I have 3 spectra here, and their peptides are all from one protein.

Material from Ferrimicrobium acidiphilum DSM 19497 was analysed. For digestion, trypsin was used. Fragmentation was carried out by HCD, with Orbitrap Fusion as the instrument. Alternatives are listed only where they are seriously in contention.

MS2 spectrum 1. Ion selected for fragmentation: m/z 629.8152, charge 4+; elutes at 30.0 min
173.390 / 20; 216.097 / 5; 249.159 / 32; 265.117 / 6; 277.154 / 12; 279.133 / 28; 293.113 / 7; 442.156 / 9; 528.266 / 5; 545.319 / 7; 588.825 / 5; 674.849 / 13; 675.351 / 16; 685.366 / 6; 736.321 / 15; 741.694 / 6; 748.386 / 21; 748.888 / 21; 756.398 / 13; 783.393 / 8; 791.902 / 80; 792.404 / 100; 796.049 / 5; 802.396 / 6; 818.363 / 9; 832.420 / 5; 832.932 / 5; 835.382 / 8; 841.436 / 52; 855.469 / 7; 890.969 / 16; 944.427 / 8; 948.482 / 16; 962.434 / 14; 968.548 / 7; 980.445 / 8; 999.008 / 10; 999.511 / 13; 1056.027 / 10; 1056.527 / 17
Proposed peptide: IYENTDVVSFGDHALVANSHTVK - 99%
Identified fragments: [(685.366, "y6"), (756.398, "y7"), (855.469, "y8"), (968.548, "y9"), (588.825, "y11++"), (674.849, "y13++"), (748.386, "y14++"), (791.902, "y15++"), (528.266, "y15+++"), (841.436, "y16++"), (890.969, "y17++"), (948.482, "y18++"), (999.008, "y19++"), (1056.027, "y20++"), (277.154, "b2"), (736.321, "b6"), (835.382, "b7"), (783.393, "y15-NH3++"), (832.420, "y16-H2O++"), (818.363, "b7-NH3"), (249.159, "a2"), (216.097, "int(NT)"), (265.117, "int(YE-CO)"), (293.113, "int(YE)"), (675.351, "y13++ iso1"), (748.888, "y14++ iso1"), (792.404, "y15++ iso1"), (999.511, "y19++ iso1"), (1056.527, "y20++ iso1")]

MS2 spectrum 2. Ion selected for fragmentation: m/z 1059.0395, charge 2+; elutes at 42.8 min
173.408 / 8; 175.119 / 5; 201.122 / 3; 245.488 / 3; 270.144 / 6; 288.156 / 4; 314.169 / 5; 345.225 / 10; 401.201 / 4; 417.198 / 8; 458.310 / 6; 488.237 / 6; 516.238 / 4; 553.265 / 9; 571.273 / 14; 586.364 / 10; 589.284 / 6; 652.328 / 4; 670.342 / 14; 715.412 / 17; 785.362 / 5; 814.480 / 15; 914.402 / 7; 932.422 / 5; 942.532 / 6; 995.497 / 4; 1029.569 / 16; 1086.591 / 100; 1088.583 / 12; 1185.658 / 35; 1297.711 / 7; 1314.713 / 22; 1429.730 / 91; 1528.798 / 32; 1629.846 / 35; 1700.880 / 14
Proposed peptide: SSLEATVDEVGSQVEQLGIR - 99%
Identified fragments: [(175.119, "y1"), (345.225, "y3"), (458.310, "y4"), (586.364, "y5"), (715.412, "y6"), (814.480, "y7"), (942.532, "y8"), (1029.569, "y9"), (1086.591, "y10"), (1185.658, "y11"), (1314.713, "y12"), (1429.730, "y13"), (1528.798, "y14"), (1629.846, "y15"), (1700.880, "y16"), (288.156, "b3"), (417.198, "b4"), (488.237, "b5"), (589.284, "b6"), (932.422, "b9"), (270.144, "b3-H2O"), (571.273, "b6-H2O"), (670.342, "b7-H2O"), (785.362, "b8-H2O"), (201.122, "int(SL)"), (314.169, "int(LEA)"), (401.201, "int(SLEA)")]

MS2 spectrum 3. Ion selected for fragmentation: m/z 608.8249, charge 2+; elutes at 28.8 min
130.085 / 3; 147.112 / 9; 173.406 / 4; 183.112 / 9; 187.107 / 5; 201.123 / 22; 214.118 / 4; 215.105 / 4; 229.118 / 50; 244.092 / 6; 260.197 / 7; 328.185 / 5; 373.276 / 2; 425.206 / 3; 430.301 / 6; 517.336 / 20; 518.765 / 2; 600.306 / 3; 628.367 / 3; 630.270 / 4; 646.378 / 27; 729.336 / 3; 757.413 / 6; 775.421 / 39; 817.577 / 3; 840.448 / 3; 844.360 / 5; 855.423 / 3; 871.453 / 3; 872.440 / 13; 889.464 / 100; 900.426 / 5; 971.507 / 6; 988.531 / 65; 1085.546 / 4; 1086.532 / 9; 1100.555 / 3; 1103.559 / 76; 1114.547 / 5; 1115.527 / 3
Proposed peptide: IDVNEESGLIK - 99%
Identified fragments: [(147.112, "y1"), (260.197, "y2"), (373.276, "y3"), (430.301, "y4"), (517.336, "y5"), (646.378, "y6"), (775.421, "y7"), (889.464, "y8"), (988.531, "y9"), (1103.559, "y10"), (229.118, "b2"), (328.185, "b3"), (844.360, "b8"), (130.085, "y1-NH3"), (628.367, "y6-H2O"), (757.413, "y7-H2O"), (871.453, "y8-H2O"), (872.440, "y8-NH3"), (971.507, "y9-NH3"), (1085.546, "y10-H2O"), (1086.532, "y10-NH3"), (425.206, "b4-NH3"), (201.123, "a2"), (600.306, "precursor-NH3++"), (214.118, "int(VN)"), (244.092, "int(NE)")]

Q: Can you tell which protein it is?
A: Gamma-glutamylputrescine oxidoreductase (puuB1, A0A0D8FYB6).

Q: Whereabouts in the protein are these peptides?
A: SSLEATVDEVGSQVEQLGIR (99-118), IYENTDVVSFGDHALVANSHTVK (196-218), IDVNEESGLIK (351-361).

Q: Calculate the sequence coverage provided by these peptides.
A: 54/449 residues (12%).